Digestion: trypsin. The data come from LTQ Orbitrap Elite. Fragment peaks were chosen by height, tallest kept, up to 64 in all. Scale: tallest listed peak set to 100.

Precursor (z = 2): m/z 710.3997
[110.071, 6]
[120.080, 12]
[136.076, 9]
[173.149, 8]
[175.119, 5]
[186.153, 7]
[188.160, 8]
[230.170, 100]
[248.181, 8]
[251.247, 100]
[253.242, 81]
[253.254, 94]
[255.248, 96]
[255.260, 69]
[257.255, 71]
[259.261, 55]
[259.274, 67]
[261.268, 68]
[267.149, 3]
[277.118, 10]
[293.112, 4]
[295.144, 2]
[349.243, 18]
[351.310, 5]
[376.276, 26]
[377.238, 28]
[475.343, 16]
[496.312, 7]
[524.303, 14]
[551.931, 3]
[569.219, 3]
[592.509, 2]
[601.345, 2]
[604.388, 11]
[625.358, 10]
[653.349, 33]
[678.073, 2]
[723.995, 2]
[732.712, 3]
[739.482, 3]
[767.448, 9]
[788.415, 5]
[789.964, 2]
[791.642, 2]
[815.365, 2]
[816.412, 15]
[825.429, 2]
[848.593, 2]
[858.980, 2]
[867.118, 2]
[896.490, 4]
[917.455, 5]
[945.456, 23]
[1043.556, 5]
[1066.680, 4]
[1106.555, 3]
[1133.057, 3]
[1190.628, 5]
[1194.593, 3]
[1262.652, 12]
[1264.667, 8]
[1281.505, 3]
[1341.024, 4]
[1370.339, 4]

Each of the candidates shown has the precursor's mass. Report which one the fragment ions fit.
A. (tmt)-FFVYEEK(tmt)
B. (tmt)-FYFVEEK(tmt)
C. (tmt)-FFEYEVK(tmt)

C fits best. Tally of matched b and y ions: 5 for A, 3 for B and 11 for C.

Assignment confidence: almost certain, 99%
Peak annotations: 120.080 -> immonium F | 136.076 -> immonium Y | 230.170 -> whole tag | 349.243 -> a1 | 376.276 -> y1 | 377.238 -> b1 | 475.343 -> y2 | 496.312 -> a2 | 524.303 -> b2 | 604.388 -> y3 | 625.358 -> a3 | 653.349 -> b3 | 767.448 -> y4 | 788.415 -> a4 | 816.412 -> b4 | 896.490 -> y5 | 917.455 -> a5 | 945.456 -> b5 | 1043.556 -> y6